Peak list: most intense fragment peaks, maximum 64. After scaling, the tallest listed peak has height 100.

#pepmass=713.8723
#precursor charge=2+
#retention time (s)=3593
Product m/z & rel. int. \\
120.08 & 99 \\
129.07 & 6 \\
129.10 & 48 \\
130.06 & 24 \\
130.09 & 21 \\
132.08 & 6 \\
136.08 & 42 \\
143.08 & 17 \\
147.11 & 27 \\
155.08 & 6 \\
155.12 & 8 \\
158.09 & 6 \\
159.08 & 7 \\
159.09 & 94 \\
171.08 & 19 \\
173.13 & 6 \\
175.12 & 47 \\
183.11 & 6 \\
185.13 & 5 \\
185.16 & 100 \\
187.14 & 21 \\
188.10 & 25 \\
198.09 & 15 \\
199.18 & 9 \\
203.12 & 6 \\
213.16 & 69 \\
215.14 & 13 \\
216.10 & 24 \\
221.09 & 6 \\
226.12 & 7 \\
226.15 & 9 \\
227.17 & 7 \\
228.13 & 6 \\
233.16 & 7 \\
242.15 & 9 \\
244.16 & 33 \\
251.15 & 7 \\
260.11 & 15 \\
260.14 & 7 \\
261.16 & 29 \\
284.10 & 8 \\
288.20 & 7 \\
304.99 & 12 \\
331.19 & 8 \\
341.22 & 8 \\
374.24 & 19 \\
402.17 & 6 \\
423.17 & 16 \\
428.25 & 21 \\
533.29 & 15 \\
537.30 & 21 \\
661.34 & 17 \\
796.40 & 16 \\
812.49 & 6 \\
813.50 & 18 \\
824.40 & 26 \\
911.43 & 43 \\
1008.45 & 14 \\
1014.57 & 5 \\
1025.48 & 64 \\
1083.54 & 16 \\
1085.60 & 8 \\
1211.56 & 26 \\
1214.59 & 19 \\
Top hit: IVMSTVC[+57.0215]VYINK [near certain]
Formula: C63H107N15O18S2
Theoretical neutral mass: 1425.7360 Da
Error: -4.2 ppm
Intensity explained: 32%
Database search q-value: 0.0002
Protein: Scm polycomb group protein like 2 (Scml2, B1AVB3)
Residues: 732-743
Taxon: Mus musculus
Neutral mass: 1425.730 Da
Fragment ions: y_1-H2O (129.10); y_1-NH3 (130.09); Imm-Y (136.08); y_1 (147.11); a_2 (185.16); b_2 (213.16); y_2 (261.16); y_3 (374.24); y_4 (537.30); y_6 (796.40); y_9 (1083.54); y_10 (1214.59)

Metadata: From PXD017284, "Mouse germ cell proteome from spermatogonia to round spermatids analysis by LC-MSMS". The sample under study is from Mus musculus. The sample: material: male germ cells; fraction: fraction 5. Proteins were subjected to digestion with trypsin. The spectra come from Q Exactive HF, and fragmentation was by HCD.